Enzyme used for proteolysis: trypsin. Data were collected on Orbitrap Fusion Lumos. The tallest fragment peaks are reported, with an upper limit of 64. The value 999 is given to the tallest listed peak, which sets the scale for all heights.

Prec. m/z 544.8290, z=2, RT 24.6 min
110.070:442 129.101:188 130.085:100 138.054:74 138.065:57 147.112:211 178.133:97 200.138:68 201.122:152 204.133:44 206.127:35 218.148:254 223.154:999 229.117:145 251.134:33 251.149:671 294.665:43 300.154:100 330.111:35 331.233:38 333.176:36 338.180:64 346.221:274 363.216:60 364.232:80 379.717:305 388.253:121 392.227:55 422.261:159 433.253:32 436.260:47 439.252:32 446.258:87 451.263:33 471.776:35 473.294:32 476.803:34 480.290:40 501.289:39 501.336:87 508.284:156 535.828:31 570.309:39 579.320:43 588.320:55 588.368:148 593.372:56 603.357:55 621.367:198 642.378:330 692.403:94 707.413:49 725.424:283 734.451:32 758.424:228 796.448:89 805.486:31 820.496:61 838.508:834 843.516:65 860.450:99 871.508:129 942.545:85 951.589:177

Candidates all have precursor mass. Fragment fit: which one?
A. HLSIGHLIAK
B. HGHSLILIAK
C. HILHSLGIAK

Option C, HILHSLGIAK. Counting the matched b and y ions gives 15 for A, 10 for B and 21 for C.

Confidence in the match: 99%
Identified fragments:
110.07: imm. H
129.10: y1-H2O
130.09: y1-NH3
147.11: y1
200.14: y2-H2O
201.12: y2-NH3
218.15: y2
223.15: a2
251.15: b2
294.67: b5++
331.23: y3
338.18: LHS internal
346.22: b3-H2O
363.22: y7++
364.23: b3
379.72: b7++
388.25: y4
436.26: b8++
451.26: ILHS internal
471.78: b9++
473.29: a4
501.29: b4
501.34: y5
535.83: precursor-H2O++
570.31: b5-H2O
588.32: b5
588.37: y6
707.41: y7-H2O
725.42: y7
758.42: b7
820.50: y8-H2O
838.51: y8
843.52: a8
871.51: b8
942.55: b9
951.59: y9
Further peaks fit a co-eluting peptide: VEAM[Oxidation]PVLEGK/2 at m/z 544.78, with y2 204.13, b2 229.12, b3 300.15, y3 333.18, y4 446.26, y6 642.38, y8 860.45